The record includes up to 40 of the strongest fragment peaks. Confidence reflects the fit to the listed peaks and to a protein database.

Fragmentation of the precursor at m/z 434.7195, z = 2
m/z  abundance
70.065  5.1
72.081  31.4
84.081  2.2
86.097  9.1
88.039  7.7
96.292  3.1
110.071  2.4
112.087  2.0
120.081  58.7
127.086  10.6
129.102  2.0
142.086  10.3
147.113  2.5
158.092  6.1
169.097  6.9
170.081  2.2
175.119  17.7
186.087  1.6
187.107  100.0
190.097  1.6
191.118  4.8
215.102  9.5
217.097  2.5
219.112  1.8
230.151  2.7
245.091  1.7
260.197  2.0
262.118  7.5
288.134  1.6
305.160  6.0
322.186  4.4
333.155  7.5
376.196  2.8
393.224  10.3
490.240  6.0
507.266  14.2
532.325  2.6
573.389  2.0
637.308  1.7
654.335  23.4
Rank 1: DVFNAFR (99%)
Modifications: none
Calculated mass: 867.4239 Da
Mass error: +0.6 ppm
Share of listed intensity explained: 82%
Cleavages seen: 5 of 6
Species: Escherichia coli
Stretches of unproven order: D1-V2
Annotated peaks: 72.08 -> Imm-V, 88.04 -> a1, 112.09 -> Imm-R-NH3, 120.08 -> Imm-F, 158.09 -> y1-NH3, 175.12 -> y1, 186.09 -> int. NA, 187.11 -> a2, 191.12 -> int. AF-CO, 215.10 -> b2, 219.11 -> int. AF, 262.12 -> int. FN, 305.16 -> y2-NH3, 322.19 -> y2, 333.16 -> int. FNA, 376.20 -> y3-NH3, 393.22 -> y3, 490.24 -> y4-NH3, 507.27 -> y4, 637.31 -> y5-NH3, 654.34 -> y5

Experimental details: In terms of species, the sample is from Escherichia coli. Digestion protease: trypsin. For these measurements the instrument was Q Exactive and fragmentation was done by HCD.